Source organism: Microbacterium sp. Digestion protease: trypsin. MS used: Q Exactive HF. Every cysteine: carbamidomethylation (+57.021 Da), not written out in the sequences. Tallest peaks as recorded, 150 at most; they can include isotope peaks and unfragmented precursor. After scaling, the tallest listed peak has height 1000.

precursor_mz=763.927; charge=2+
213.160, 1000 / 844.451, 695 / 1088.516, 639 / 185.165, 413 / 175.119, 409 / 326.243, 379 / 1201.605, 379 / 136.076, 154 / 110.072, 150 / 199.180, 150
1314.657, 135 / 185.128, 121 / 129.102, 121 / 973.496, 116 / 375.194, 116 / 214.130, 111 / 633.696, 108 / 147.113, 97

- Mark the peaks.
  y1+ +R 175.119
y3+ +AE 375.194
y8+ 844.451
y9+ +E 973.496
y10+ +D 1088.516
y11+ +L 1201.605
b2+ +VL 213.160
b3+ +L 326.243
a2+ 185.165
int(AI) 185.128

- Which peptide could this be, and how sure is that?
  #1 VLLLDEPTSAIAER (0.99)

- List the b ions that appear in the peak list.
  b2 and b3.